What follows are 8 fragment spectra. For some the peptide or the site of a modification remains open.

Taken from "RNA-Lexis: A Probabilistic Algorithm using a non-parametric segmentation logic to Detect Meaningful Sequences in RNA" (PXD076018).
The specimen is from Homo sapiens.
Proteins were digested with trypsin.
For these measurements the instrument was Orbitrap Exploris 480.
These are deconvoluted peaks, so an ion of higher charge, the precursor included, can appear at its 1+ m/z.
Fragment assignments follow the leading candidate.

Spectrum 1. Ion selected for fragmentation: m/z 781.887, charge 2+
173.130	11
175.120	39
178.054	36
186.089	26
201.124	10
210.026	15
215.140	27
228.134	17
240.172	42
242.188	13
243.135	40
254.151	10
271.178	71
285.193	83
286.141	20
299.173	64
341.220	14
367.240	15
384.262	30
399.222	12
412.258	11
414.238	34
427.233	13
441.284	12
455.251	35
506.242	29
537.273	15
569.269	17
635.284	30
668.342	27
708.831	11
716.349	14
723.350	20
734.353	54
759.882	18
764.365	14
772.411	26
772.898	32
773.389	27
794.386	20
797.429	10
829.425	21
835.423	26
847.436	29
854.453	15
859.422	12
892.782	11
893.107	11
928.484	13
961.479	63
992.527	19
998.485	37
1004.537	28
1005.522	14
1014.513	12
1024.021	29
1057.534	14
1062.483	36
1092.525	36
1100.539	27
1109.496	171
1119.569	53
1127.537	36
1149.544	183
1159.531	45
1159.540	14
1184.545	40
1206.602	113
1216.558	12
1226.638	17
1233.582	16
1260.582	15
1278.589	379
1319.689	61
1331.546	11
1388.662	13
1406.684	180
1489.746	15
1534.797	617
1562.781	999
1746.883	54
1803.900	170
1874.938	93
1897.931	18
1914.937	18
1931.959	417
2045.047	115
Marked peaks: {"175.120": "y1 +R", "506.242": "y4 +AME", "635.284": "y5 +E", "734.353": "y6 +V", "847.436": "y7 +I", "961.479": "y8 +N", "1092.525": "y9 +M", "1149.544": "y10 +G", "1278.589": "y11 +E", "1406.684": "y12 +K", "285.193": "b2 +[Carbamidomethyl]-VK", "414.238": "b3 +E", "716.349": "b6 +GMN", "829.425": "b7 +I", "1057.534": "b9 +VE", "1388.662": "b12 +AME", "1260.582": "y11-H2O", "1562.781": "precursor"}
Interpretation: [Carbamidomethyl]-VKEGMNIVEAMER
How sure: likely
Competing matches: VK[Carbamidomethyl]EGMNIVEAMER (unlikely)

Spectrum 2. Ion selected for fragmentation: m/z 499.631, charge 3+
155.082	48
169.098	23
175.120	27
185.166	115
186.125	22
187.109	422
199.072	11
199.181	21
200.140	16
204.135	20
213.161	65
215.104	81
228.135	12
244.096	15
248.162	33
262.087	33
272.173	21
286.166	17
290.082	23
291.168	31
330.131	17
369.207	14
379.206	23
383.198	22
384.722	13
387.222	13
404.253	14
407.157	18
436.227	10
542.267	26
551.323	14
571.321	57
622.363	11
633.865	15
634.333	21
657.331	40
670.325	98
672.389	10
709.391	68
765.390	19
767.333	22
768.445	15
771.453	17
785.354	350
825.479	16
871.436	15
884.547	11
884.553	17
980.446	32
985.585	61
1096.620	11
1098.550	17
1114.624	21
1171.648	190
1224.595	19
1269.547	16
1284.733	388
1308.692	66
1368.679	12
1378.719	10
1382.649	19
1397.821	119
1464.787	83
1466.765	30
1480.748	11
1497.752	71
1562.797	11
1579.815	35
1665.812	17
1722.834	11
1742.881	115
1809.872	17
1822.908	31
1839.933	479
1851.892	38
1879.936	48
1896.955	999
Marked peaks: {"175.120": "y1 +R", "272.173": "y2 +P", "985.585": "y8", "1114.624": "y9 +E", "1171.648": "y10 +G", "1284.733": "y11 +L", "1397.821": "y12 +L", "213.161": "b2 +VL", "1096.620": "y9-H2O", "633.865": "y11-H2O²⁺", "185.166": "a2"}
Interpretation: VLLGETGKEK[Carbamidomethyl]LPR
How sure: unlikely
Competing matches: VLLGETGK[Carbamidomethyl]EKLPR (unlikely); VLLGETGKE[Carbamidomethyl]KLPR (unlikely)

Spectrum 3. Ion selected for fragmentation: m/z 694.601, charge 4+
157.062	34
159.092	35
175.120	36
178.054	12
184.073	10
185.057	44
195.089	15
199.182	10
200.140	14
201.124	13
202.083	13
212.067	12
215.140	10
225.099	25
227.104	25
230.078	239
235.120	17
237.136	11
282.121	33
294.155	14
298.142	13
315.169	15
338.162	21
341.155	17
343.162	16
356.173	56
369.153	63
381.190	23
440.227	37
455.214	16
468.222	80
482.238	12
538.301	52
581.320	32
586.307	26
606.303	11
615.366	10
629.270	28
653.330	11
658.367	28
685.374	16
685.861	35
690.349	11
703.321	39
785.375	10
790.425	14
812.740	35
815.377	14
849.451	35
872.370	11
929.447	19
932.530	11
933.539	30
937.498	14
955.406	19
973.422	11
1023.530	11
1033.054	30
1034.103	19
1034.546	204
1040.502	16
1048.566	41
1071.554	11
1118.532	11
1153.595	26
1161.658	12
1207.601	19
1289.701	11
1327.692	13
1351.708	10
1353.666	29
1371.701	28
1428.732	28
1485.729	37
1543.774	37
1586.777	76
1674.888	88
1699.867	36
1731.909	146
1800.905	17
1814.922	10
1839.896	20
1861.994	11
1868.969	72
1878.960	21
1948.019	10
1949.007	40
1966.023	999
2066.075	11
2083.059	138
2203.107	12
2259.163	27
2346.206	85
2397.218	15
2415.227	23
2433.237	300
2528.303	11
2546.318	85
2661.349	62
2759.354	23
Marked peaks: {"175.120": "y1 +R", "538.301": "y4 +YLS", "653.330": "y5 +D", "1207.601": "y10", "1674.888": "y14", "1731.909": "y15 +G", "1868.969": "y16 +H", "1966.023": "y17 +P", "1033.054": "y18²⁺ +V", "2259.163": "y20 +GH", "2346.206": "y21 +S", "2433.237": "y22 +S", "2546.318": "y23 +I", "849.451": "y23³⁺", "2661.349": "y24 +N[Deamidated]", "230.078": "b2 +NN[Deamidated]", "343.162": "b3 +I", "1948.019": "y17-H2O", "1949.007": "y17-NH3", "2415.227": "y22-H2O", "2528.303": "y23-H2O", "212.067": "b2-H2O", "202.083": "a2", "315.169": "a3", "690.349": "precursor-NH3⁴⁺", "195.089": "internal GH", "201.124": "internal IS", "215.140": "internal LT", "235.120": "internal PH", "237.136": "internal HV", "282.121": "internal SGH", "369.153": "internal SSGH", "381.190": "internal SGHV"}
Interpretation: NN[Deamidated]ISSGHVPHGPLTRPSEQLDYLSR
How sure: likely
Competing matches: N[Deamidated]NISSGHVPHGPLTRPSEQLDYLSR (unlikely)
Protein: Double-stranded RNA-binding protein Staufen homolog 1 (STAU1, O95793)

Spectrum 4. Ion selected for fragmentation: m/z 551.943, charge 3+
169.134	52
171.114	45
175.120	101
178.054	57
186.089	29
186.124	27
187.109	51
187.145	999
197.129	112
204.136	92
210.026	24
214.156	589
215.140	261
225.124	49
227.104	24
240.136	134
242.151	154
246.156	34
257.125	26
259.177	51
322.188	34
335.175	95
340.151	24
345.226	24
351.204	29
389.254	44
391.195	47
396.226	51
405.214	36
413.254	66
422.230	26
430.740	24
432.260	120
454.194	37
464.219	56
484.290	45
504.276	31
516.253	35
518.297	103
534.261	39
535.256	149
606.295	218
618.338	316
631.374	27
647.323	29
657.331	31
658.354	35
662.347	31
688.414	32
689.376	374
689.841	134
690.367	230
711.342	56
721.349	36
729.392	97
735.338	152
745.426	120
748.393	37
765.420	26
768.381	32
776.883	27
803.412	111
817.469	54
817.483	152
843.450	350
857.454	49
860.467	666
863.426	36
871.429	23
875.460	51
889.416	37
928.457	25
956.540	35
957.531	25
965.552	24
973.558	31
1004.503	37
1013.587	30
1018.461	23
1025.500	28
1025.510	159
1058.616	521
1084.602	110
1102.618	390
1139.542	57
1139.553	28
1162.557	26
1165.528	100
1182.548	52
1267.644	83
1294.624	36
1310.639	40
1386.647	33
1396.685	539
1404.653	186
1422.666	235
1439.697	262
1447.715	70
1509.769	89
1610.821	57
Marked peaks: {"204.136": "y2 +GK", "335.175": "y3 +M", "464.219": "y4 +E", "535.256": "y5 +A", "606.295": "y6 +A", "735.338": "y7 +E", "1182.548": "y10 +FEK[Carbamyl]", "1310.639": "y11 +K", "1439.697": "y12 +E", "776.883": "y13²⁺ +I", "215.140": "b2 +TI", "748.393": "b6", "186.124": "y2-H2O", "187.109": "y2-NH3", "889.416": "y8-NH3", "1018.461": "y9-NH3", "1165.528": "y10-NH3", "647.323": "y11-NH3²⁺", "1422.666": "y12-NH3", "711.342": "y12-H2O²⁺", "768.381": "y13-NH3²⁺", "197.129": "b2-H2O", "516.253": "b8-NH3²⁺", "187.145": "a2", "405.214": "internal EKF", "518.297": "internal IEKF", "534.261": "internal EKFE"}
Interpretation: TIEKFEK[Carbamyl]EAAEMGK
How sure: likely
Competing matches: TIEK[Carbamyl]FEKEAAEMGK (unlikely)

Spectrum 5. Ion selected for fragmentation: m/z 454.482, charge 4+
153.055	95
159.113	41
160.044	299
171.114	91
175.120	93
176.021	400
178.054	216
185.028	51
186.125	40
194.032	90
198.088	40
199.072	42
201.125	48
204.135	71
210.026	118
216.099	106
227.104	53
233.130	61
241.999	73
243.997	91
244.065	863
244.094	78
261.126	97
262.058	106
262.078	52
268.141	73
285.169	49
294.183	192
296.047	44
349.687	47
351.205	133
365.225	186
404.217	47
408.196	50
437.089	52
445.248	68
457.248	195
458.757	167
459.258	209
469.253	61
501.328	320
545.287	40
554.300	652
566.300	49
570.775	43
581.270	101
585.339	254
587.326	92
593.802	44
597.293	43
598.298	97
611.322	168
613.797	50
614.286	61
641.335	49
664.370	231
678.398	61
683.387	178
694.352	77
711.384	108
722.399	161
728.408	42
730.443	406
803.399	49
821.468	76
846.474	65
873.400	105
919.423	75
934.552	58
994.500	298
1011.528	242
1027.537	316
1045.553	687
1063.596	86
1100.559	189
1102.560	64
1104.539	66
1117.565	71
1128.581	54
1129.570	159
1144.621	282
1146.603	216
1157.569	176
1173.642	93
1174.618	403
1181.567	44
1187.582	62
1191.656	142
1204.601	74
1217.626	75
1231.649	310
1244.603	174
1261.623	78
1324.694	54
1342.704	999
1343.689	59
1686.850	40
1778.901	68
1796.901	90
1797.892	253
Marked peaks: {"294.183": "y2 +FK", "457.248": "y3 +Y", "554.300": "y4 +P", "641.335": "y5 +S", "919.423": "y7 +DY", "1104.539": "y8 +K[Carbamidomethyl]", "1217.626": "y9 +I", "1686.850": "y13", "285.169": "b2 +QR", "469.253": "b4 +PS", "598.298": "b5 +E", "711.384": "b6 +I", "1011.528": "b8 +K[Carbamidomethyl]D", "1261.623": "b10 +YS", "268.141": "b2-NH3", "581.270": "b5-NH3", "694.352": "b6-NH3", "994.500": "b8-NH3", "1157.569": "b9-NH3", "1244.603": "b10-NH3", "683.387": "a6"}
Interpretation: QRPSEIK[Carbamidomethyl]DYSPYFK
How sure: likely
Competing matches: QRPSEIKD[Carbamidomethyl]YSPYFK (unlikely)

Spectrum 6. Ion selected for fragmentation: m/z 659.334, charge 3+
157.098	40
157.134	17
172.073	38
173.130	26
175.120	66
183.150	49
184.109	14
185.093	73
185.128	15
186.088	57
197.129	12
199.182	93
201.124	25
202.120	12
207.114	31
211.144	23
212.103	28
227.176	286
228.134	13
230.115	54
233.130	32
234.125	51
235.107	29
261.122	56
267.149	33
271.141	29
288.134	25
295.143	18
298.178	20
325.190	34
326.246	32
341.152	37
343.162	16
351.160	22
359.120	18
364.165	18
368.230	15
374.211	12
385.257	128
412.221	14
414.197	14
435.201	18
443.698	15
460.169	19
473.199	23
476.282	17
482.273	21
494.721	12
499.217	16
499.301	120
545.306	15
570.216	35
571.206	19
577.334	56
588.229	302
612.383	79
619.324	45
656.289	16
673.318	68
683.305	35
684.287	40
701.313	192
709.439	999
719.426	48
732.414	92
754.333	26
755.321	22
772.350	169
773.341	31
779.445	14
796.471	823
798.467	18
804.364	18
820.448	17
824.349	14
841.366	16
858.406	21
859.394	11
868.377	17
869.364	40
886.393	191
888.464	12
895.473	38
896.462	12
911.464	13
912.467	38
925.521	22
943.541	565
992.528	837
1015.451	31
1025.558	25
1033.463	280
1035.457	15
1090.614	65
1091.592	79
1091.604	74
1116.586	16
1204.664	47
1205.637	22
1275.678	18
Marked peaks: {"175.120": "y1 +R", "385.257": "y3 +PI", "499.301": "y4 +N", "612.383": "y5 +L", "709.439": "y6 +P", "796.471": "y7 +S", "943.541": "y8 +F", "1090.614": "y9 +F", "230.115": "b2 +[Carbamidomethyl]-AT", "473.199": "b4 +EN", "588.229": "b5 +D", "701.313": "b6 +I", "772.350": "b7 +A", "886.393": "b8 +N", "1033.463": "b9 +F", "368.230": "y3-NH3", "482.273": "y4-NH3", "779.445": "y7-NH3", "925.521": "y8-H2O", "212.103": "b2-H2O", "570.216": "b5-H2O", "571.206": "b5-NH3", "683.305": "b6-H2O", "684.287": "b6-NH3", "754.333": "b7-H2O", "755.321": "b7-NH3", "868.377": "b8-H2O", "869.364": "b8-NH3", "1015.451": "b9-H2O", "202.120": "a2", "673.318": "a6", "157.098": "internal SP-CO", "157.134": "internal IA-CO", "183.150": "internal PL-CO", "185.093": "internal SP", "185.128": "internal IA", "186.088": "internal AN", "207.114": "internal FS-CO", "211.144": "internal PL", "228.134": "internal LN", "235.107": "internal FS", "267.149": "internal FF-CO", "295.143": "internal FF", "298.178": "internal SPL", "325.190": "internal PLN", "343.162": "internal NDI", "359.120": "internal END", "412.221": "internal SPLN", "414.197": "internal NDIA", "460.169": "internal TEND"}
Interpretation: [Carbamidomethyl]-ATENDIANFFSPLNPIR
How sure: possible
Competing matches: n/a

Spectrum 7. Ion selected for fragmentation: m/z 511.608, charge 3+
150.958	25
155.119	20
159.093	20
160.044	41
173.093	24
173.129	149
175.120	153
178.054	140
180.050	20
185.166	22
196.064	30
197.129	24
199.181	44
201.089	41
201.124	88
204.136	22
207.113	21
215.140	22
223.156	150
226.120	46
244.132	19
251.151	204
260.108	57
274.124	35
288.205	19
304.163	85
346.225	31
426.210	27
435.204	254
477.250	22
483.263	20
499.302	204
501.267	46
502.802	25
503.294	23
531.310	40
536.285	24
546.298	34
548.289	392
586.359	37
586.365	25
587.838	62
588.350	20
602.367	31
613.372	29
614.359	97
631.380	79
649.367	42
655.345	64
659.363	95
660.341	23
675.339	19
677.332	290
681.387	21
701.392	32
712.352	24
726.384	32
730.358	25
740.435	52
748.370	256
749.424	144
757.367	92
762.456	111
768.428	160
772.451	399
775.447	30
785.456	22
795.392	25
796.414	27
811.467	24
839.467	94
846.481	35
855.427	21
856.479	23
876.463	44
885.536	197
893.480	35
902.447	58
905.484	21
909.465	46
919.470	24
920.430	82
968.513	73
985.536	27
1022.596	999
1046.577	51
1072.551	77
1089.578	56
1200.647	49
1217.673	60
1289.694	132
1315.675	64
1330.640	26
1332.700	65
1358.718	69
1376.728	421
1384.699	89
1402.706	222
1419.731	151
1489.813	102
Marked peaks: -
Interpretation: unknown

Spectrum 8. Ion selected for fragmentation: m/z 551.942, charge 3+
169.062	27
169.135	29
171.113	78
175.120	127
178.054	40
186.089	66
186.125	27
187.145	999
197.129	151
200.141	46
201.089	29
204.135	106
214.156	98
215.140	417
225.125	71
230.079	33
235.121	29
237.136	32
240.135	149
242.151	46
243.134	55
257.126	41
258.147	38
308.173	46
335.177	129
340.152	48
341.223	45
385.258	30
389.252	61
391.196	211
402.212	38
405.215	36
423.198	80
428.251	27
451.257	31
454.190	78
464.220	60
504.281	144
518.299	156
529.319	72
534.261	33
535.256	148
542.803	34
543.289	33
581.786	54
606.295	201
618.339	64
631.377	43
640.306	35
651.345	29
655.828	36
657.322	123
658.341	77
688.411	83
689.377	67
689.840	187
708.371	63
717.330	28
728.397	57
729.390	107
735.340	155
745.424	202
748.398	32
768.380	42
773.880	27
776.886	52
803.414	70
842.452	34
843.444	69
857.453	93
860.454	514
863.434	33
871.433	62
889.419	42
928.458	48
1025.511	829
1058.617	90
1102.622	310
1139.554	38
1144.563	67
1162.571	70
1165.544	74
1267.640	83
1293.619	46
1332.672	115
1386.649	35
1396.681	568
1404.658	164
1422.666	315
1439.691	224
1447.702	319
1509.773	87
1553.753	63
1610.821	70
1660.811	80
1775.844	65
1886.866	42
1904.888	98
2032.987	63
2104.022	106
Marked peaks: {"204.135": "y2 +GK", "335.177": "y3 +M", "464.220": "y4 +E", "535.256": "y5 +A", "606.295": "y6 +A", "735.340": "y7 +E", "863.434": "y8 +K", "1139.554": "y10 +FE", "655.828": "y11²⁺ +K[Carbamyl]", "1439.691": "y12 +E", "776.886": "y13²⁺ +I", "215.140": "b2 +TI", "258.147": "b4²⁺ +EK[Carbamyl]", "186.125": "y2-H2O", "717.330": "y7-H2O", "1293.619": "y11-NH3", "1422.666": "y12-NH3", "768.380": "y13-NH3²⁺", "197.129": "b2-H2O", "187.145": "a2", "405.215": "internal FEK", "534.261": "internal FEKE"}
Interpretation: TIEK[Carbamyl]FEKEAAEMGK
How sure: possible
Competing matches: TIEKFEK[Carbamyl]EAAEMGK (unlikely)